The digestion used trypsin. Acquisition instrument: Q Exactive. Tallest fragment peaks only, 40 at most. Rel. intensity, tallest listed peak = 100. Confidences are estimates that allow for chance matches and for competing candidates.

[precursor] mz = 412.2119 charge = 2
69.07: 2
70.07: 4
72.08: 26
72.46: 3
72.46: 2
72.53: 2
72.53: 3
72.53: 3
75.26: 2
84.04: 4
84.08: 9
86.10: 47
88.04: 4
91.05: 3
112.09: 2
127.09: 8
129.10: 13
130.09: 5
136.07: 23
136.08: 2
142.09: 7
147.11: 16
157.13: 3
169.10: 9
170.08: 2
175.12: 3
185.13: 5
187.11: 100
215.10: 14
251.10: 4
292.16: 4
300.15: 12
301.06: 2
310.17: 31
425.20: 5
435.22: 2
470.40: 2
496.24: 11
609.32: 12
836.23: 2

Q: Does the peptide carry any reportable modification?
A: No, nothing to report.

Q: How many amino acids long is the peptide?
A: Residues: 7.

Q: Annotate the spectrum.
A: y(1) at 147.11, y(2) at 310.17, y(3) at 425.20, y(4) at 496.24, y(5) at 609.32, b(2) at 215.10, y(1)-H2O at 129.10, y(1)-NH3 at 130.09, y(2)-H2O at 292.16, a(1) at 88.04, a(2) at 187.11, internal-IA-CO at 157.13, internal-IA at 185.13, internal-IAD at 300.15, imm V at 72.08, imm K-NH3 at 84.08, imm L/I at 86.10, imm Y at 136.07

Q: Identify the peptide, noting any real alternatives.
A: {"DVIADYK": "99%"}

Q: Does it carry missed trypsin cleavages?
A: None were missed.

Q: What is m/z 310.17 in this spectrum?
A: You are looking at y(2) at m/z 310.17, which corresponds to the last 2 residues (YK), charge 1+.